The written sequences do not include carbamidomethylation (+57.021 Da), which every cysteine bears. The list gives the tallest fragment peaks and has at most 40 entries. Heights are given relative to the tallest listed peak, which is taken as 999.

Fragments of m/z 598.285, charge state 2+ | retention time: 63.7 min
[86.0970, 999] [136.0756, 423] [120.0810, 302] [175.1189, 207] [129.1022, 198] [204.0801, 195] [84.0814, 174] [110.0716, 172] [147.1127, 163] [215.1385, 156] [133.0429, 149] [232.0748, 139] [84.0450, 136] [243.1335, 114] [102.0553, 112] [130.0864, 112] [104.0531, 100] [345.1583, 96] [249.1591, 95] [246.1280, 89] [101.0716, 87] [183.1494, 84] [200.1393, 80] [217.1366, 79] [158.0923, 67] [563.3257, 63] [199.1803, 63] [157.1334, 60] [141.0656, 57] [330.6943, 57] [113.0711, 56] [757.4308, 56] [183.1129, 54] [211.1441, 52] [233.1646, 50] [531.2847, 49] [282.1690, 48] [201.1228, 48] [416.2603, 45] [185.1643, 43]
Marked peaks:
* 147.11 = y1
* 232.07 = b2
* 345.16 = b3
* 129.10 = y1-H2O
* 130.09 = y1-NH3
* 133.04 = a1
* 204.08 = a2
* 84.08 = K-NH3 immonium
* 86.10 = L/I immonium
* 104.05 = M immonium
ID: CALCIGGMSVK
Reliability: 90%
Formula: C48H86N14O15S3
Bonds covered: 3 of 10
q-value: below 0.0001
Protein match: Probable ATP-dependent RNA helicase DDX41 (DDX41, Q9UJV9)
Position in protein: 294-304
Taxon: Homo sapiens
Precursor neutral mass: 1194.555 Da
Order not shown by the fragments: C1-A2, C4-V10

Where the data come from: The sample derives from Homo sapiens. Protease: trypsin. The fragmentation method was HCD, and the measurements were made on Q Exactive.